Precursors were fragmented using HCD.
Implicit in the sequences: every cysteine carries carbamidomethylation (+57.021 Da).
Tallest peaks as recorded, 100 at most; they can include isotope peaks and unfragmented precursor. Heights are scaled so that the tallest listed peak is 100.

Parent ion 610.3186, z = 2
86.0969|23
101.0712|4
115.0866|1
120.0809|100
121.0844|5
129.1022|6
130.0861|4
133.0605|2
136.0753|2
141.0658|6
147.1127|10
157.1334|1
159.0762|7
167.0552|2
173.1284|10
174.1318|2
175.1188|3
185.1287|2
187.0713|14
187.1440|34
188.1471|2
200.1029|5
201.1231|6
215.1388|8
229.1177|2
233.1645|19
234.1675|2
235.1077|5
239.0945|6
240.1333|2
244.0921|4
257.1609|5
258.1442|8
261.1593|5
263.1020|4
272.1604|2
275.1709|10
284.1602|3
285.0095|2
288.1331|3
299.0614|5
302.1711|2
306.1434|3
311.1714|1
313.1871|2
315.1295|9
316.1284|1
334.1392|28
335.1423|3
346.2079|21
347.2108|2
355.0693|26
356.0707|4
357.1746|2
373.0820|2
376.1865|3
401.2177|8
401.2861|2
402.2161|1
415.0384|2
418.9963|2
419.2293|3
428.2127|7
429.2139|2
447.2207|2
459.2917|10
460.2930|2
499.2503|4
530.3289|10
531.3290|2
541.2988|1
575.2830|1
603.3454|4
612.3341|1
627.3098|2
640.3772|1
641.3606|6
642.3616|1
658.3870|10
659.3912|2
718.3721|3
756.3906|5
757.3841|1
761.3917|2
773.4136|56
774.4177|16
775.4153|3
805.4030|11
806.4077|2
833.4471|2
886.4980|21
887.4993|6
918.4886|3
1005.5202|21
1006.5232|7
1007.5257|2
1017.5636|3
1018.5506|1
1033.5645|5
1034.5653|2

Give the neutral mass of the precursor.
Take the m/z, subtract 1.00728, multiply what remains by 2, and you get 1218.623 Da.

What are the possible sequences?
- ADFIDQALAQK [0.99]

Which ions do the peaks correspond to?
147.11	y1+
275.17	y2+
346.21	y3+
459.29	y4+
530.33	y5+
658.39	y6+
773.41	y7+
886.50	y8+
1033.56	y9+
187.07	b2+
334.14	b3+
447.22	b4+
129.10	y1-H2O+
130.09	y1-NH3+
257.16	y2-H2O+
258.14	y2-NH3+
641.36	y6-NH3+
756.39	y7-NH3+
316.13	b3-H2O+
159.08	a2+
306.14	a3+
419.23	a4+
157.13	AL-CO internal
185.13	AL internal
200.10	QA internal
201.12	ID-CO internal
229.12	ID internal
233.16	FI-CO internal
235.11	DF-CO internal
244.09	DQ internal
261.16	FI internal
263.10	DF internal
313.19	QAL internal
315.13	DQA internal
357.17	IDQ internal
376.19	DFI internal
428.21	IDQA internal
86.10	Imm-L/I
101.07	Imm-Q
120.08	Imm-F
121.08	Imm-F iso1
234.17	FI-CO internal iso1
335.14	b3+ iso1
347.21	y3+ iso1
429.21	IDQA internal iso1
460.29	y4+ iso1
531.33	y5+ iso1
642.36	y6-NH3+ iso1
659.39	y6+ iso1
774.42	y7+ iso1
775.42	y7+ iso2
887.50	y8+ iso1
1034.57	y9+ iso1

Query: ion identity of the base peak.
mz=120.0809; ion=Imm-F; description=the immonium ion of phenylalanine

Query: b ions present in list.
b2, b3 and b4.